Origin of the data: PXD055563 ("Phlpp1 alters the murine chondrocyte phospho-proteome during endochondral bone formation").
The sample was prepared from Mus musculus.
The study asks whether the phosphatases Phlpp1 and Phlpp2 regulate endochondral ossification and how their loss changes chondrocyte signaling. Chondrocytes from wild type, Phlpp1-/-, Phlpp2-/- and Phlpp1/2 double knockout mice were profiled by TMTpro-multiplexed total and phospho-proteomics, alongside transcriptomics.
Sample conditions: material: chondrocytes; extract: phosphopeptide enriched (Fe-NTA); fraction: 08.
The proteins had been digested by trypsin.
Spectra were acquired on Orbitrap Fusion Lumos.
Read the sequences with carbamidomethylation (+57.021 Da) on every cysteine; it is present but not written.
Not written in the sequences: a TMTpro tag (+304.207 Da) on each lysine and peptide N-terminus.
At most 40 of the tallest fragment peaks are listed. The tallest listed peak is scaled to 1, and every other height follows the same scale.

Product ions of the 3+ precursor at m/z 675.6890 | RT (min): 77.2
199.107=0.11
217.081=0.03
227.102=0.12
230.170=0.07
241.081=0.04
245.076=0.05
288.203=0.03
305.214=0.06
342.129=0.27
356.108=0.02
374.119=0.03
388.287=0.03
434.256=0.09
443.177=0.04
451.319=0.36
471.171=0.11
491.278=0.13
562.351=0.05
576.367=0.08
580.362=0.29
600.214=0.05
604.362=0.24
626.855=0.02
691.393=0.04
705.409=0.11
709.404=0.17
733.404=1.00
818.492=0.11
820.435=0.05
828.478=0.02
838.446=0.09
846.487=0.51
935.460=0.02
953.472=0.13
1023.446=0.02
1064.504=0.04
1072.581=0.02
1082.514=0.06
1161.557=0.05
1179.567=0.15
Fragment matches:
451.319 y1 +K
580.362 y2 +E
709.404 y3 +E
838.446 y4 +E
953.472 y5 +D
1082.514 y6 +E
1179.567 y7 +P
434.256 b1 +E
491.278 b2 +G
604.362 b3 +L
733.404 b4 +E
846.487 b5 +L
1072.581 b7 +PE
562.351 y2-H2O
691.393 y3-H2O
820.435 y4-H2O
935.460 y5-H2O
1064.504 y6-H2O
1161.557 y7-H2O
828.478 b5-H2O
576.367 a3
705.409 a4
818.492 a5
199.107 PE-CO internal
217.081 ED-CO internal
227.102 PE internal
245.076 ED internal
342.129 PED internal
356.108 EDE-H2O internal
374.119 EDE internal
471.171 PEDE internal
600.214 PEDEE internal
305.214 cleaved tag
Ranked matches:
1) EGLELPEDEEEK: 0.99
Mods: only the fixed ones
Molecular formula: C75[13C]14H143N15[15N]4O33
Precursor error: +0.2 ppm
Explained intensity: 95%
Cleavages seen: 11 of 11
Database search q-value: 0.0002
Measured neutral mass: 2024.045 Da